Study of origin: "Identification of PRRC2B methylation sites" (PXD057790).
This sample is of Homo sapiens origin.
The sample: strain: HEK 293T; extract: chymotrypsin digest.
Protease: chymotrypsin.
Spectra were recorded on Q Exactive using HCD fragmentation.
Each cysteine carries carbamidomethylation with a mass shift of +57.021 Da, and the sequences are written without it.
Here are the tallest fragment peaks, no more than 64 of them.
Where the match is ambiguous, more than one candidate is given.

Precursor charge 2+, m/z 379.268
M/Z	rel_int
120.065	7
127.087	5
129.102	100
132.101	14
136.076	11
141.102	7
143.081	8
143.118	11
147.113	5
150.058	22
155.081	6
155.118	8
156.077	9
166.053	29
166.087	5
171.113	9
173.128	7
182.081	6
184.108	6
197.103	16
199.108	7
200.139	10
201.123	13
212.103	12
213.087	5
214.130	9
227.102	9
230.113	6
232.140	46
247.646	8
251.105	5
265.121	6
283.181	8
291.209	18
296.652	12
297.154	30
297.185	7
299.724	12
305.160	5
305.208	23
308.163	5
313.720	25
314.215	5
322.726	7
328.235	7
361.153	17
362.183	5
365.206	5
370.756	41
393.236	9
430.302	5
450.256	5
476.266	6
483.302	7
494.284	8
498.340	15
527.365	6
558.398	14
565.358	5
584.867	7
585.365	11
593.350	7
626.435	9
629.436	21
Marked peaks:
132.101: y1 +L
430.302: y4 +KAV
558.398: y5 +K
629.436: y6 +A
200.139: b2 +KA
328.235: b3 +K
527.365: b5 +KA
626.435: b6 +V
313.720: b6 2+
305.208: b6-NH3 2+
370.756: precursor-NH3 2+
First choice: KAKKAVL
Est. probability: 0.99
Runners-up: none found
Modified residues: none; Molecular formula: C35H68N10O8; Theoretical neutral mass: 756.5222 Da; Matched intensity: 22%; Backbone bonds with an ion: 5 of 6; Source protein: Large ribosomal subunit protein uL23 (RPL23A, P62750); Position in protein: 23-29; Protein's organism: Homo sapiens; Observed mass: 756.521 Da; Order taken from the database: K4-A5